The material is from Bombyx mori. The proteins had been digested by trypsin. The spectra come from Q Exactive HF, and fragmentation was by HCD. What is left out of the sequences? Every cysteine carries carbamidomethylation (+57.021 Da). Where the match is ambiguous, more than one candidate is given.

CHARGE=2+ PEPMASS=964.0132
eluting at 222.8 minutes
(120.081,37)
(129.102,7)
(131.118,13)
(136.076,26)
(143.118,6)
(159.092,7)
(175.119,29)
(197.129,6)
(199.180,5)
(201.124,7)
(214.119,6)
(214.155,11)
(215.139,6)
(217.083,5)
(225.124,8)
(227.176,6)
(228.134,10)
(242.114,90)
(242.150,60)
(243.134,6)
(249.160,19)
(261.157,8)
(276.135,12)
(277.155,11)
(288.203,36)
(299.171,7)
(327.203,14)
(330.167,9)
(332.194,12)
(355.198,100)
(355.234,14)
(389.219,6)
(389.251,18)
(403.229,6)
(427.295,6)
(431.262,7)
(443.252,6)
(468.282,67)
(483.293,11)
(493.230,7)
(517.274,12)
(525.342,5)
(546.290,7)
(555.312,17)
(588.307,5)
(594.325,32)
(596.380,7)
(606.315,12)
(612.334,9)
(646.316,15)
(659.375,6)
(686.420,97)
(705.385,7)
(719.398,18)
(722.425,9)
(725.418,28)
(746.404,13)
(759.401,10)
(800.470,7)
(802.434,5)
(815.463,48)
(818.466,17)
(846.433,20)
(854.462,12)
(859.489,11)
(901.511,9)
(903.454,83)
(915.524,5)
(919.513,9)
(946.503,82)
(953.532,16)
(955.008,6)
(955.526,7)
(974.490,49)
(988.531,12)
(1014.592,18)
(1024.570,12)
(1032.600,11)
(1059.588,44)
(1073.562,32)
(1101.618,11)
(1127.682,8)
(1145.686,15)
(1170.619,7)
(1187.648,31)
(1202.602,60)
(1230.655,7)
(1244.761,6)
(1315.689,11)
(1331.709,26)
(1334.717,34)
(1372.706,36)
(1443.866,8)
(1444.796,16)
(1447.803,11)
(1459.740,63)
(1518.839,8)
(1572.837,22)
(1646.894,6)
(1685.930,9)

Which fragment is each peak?
m/z 175.119: y1 +R
m/z 288.203: y2 +L
m/z 403.229: y3 +D
m/z 517.274: y4 +N
m/z 646.316: y5 +E
m/z 759.401: y6 +I
m/z 846.433: y7 +S
m/z 903.454: y8 +G
m/z 974.490: y9 +A
m/z 1073.562: y10 +V
m/z 1202.602: y11 +E
m/z 1315.689: y12 +I
m/z 1372.706: y13 +G
m/z 1459.740: y14 +S
m/z 1572.837: y15 +I
m/z 242.114: b2 +(ac)-AQ
m/z 355.198: b3 +I
m/z 468.282: b4 +I
m/z 555.312: b5 +S
m/z 612.334: b6 +G
m/z 725.418: b7 +I
m/z 854.462: b8 +E
m/z 953.532: b9 +V
m/z 1024.570: b10 +A
m/z 594.325: b6-H2O
m/z 214.119: a2
m/z 327.203: a3
m/z 955.008: precursor-H2O++
m/z 199.180: internal II-CO
m/z 201.124: internal IS
m/z 214.155: internal QI-CO
m/z 215.139: internal IE-CO
m/z 225.124: internal IE-H2O
m/z 227.176: internal II
m/z 228.134: internal VAG
m/z 242.150: internal QI
m/z 243.134: internal IE
m/z 330.167: internal SIE
m/z 355.234: internal QII

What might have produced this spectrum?
(ac)-AQIISGIEVAGSIENDLR 99%
Likely interfering peptide: LYSELLVTLIVQALFQLMEPTVTIR [z=3] - b2 277.155, y3 389.251, b4 493.230, b5 606.315, y6 686.420, b6 719.398, y7 815.463, b7 818.466, b8 919.513, y8 946.503, b9 1032.600, y9 1059.588, b10 1145.686, y10 1187.648, y11 1334.717, y12 1447.803, y13 1518.839, y14 1646.894